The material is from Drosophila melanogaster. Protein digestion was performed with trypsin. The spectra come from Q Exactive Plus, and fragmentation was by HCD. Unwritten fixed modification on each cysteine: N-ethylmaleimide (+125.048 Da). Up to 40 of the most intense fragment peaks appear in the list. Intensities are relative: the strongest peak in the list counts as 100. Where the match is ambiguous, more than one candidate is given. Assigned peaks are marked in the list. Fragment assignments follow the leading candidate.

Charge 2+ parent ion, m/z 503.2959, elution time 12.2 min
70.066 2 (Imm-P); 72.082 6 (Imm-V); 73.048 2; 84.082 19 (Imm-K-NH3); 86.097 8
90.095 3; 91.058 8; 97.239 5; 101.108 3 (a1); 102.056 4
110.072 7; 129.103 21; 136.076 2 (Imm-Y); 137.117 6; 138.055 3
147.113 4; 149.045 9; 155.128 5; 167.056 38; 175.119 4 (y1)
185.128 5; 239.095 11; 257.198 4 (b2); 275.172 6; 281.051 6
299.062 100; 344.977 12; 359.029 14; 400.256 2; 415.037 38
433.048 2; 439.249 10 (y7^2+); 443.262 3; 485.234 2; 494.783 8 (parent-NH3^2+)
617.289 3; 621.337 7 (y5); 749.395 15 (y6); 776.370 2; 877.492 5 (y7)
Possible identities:
#1 KKQYSVPR	high
Theoretical neutral mass: 1004.5767 Da | Explained intensity: 21% | Bond coverage: 4 of 7 | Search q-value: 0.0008 | Measured neutral mass: 1004.577 Da